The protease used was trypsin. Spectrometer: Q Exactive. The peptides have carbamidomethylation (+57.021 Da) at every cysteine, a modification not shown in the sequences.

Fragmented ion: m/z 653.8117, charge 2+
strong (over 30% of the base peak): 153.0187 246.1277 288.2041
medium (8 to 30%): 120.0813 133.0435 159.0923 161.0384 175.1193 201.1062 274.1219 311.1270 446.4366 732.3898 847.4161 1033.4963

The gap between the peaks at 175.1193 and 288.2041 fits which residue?
The observed gap, 113.0848, agrees with the residue mass of leucine or isoleucine (L/I), 113.0841.

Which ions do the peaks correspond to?
133.0435 a1
159.0923 imm(W)
175.1193 y1
246.1277 a2
274.1219 b2
288.2041 y2
732.3898 y6
847.4161 y7
1033.4963 y8

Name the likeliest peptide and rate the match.
CIWDLTDDLR
Conf.: secure

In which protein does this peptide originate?
Laminin subunit alpha-4 (LAMA4, F6ZDJ2), residues 280 to 289.

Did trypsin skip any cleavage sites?
It has none.

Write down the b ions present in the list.
b2.